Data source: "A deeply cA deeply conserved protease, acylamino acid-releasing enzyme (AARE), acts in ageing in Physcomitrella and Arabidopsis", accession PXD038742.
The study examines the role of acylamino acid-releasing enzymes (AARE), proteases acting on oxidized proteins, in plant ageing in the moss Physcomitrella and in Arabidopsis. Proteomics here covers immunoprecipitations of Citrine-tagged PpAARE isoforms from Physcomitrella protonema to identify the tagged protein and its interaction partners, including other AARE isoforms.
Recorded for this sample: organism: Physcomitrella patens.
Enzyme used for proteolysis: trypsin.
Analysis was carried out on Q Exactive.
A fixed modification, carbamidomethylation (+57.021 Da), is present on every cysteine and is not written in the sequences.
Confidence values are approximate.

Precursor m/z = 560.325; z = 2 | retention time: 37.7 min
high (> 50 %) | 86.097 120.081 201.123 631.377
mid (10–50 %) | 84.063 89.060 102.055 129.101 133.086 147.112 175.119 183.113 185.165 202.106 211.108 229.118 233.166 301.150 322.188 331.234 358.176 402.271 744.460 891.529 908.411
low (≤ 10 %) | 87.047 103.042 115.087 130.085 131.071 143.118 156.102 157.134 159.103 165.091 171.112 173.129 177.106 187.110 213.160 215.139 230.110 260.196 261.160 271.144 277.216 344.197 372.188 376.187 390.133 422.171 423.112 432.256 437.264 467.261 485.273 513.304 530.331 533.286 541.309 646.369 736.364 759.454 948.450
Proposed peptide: EVFLTQAALK (confidence 99%)
Modified residues: none | Theoretical neutral mass: 1118.6336 Da | Matched intensity: 64% | Cleavages seen: 8 of 9 | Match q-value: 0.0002 | Neutral mass: 1118.635 Da | Order taken from the database: E1-V2
Peaks accounted for: 120.081 = imm. F; 201.123 = a2; 86.097 = imm. L/I; 631.377 = y6; 229.118 = b2; 891.529 = y8; 744.460 = y7; 129.101 = y1-H2O; 233.166 = internal FL-CO; 147.112 = y1; 402.271 = y4; 211.108 = b2-H2O; 301.150 = internal TQA; 331.234 = y3; 102.055 = a1; 358.176 = b3-H2O; 260.196 = y2; 372.188 = internal TQAA; 530.331 = y5; 130.085 = y1-NH3; 261.160 = internal FL; 215.139 = internal LT; 437.264 = y8-H2O++; 513.304 = y5-NH3; 376.187 = b3